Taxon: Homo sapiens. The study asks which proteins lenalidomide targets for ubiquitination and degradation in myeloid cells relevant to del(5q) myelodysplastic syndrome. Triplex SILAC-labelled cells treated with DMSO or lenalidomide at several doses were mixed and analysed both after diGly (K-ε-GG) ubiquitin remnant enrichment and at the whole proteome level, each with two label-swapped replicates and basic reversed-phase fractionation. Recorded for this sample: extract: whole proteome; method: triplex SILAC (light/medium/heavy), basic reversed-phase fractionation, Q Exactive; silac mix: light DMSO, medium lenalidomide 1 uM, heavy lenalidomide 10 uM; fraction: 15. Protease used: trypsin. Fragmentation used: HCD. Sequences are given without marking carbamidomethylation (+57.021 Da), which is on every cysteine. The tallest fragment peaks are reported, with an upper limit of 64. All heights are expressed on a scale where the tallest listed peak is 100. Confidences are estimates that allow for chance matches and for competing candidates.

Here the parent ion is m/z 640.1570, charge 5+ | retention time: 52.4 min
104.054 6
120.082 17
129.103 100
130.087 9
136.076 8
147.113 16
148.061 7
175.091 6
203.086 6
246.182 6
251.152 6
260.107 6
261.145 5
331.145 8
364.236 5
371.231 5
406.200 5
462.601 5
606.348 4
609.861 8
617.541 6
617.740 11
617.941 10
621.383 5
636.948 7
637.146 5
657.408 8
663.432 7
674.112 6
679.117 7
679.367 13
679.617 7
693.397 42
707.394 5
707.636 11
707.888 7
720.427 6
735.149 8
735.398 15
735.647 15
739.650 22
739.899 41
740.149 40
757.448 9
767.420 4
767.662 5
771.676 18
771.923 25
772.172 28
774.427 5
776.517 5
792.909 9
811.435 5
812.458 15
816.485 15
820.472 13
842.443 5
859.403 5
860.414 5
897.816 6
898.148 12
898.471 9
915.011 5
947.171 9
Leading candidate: IKELHQQYKEASEVKPPRDITAEFLVK
Confidence in the match: 90%
Modifications: none
Monoisotopic mass: 3195.7292 Da
Matched intensity: 37%
Protein's organism: Homo sapiens
Measured neutral mass: 3195.749 Da
Ion assignments: 120.08 is immonium F; 129.10 is y(1)-H2O; 130.09 is y(1)-NH3; 136.08 is immonium Y; 147.11 is y(1); 246.18 is y(2); 371.23 is b(3); 462.60 is y(12)+++; 617.54 is y(26)^5; 617.74 is y(26)^5 isotope; 617.94 is y(26)^5 2nd isotope; 693.40 is y(12)++; 757.45 is y(13)++; 792.91 is b(13)++; 842.44 is b(14)++; 897.82 is b(23)+++; 898.15 is b(23)+++ isotope; 915.01 is y(16)++